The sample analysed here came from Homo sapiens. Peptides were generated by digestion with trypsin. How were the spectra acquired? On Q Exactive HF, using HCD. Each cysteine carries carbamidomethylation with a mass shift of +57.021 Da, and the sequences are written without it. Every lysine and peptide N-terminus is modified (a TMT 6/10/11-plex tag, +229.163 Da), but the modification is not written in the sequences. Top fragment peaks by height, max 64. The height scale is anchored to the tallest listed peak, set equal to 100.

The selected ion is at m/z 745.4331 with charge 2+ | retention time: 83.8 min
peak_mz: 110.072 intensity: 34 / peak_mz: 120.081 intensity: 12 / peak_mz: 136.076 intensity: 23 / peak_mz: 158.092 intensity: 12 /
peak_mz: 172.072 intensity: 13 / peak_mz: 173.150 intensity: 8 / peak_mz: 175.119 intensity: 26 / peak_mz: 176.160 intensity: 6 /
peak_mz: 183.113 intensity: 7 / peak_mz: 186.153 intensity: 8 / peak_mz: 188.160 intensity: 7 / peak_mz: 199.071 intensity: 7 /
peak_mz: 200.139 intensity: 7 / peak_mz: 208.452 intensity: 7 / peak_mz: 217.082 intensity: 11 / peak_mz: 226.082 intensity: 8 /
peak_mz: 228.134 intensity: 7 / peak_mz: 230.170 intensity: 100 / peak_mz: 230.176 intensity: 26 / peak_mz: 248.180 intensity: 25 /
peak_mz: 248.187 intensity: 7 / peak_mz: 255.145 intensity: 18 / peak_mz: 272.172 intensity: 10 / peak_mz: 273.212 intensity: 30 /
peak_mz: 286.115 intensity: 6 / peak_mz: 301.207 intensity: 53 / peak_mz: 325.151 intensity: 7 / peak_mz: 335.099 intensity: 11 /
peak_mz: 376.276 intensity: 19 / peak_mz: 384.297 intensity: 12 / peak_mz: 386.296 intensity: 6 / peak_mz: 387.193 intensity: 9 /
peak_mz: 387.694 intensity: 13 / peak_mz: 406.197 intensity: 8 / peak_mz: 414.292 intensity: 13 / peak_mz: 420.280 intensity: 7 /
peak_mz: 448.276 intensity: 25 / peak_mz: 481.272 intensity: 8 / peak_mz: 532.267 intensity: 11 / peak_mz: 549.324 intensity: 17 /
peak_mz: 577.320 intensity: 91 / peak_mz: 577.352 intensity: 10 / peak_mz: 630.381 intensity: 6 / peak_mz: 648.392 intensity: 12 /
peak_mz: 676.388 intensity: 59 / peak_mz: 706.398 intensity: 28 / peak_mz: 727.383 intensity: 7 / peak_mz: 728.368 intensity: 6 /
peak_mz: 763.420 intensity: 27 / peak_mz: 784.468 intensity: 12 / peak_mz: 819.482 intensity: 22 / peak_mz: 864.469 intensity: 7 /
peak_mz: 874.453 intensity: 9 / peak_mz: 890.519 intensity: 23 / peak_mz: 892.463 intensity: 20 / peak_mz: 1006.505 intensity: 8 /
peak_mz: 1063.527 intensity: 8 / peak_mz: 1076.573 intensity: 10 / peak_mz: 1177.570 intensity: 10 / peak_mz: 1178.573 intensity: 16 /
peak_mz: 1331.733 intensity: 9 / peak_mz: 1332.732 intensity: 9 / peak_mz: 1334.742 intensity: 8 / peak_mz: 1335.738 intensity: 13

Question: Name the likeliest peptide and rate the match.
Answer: AIYELAISQPR (0.99)

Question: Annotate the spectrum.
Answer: 230.170 (tag ion); 301.207 (b1); 273.212 (a1); 706.398 (b4); 175.119 (y1); 890.519 (b6); 136.076 (Imm-Y); 819.482 (b5); 255.145 (y2-NH3); 414.292 (b2); 784.468 (y7); 158.092 (y1-NH3); 1076.573 (y9); 272.172 (y2); 577.352 (b3); 406.197 (IYE internal); 386.296 (a2)

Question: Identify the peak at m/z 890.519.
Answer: Ion: b6. m/z: 890.519. Corresponds to the first 6 residues (AIYELA), charge 1+.

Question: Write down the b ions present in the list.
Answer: b1, b2, b3, b4, b5 and b6.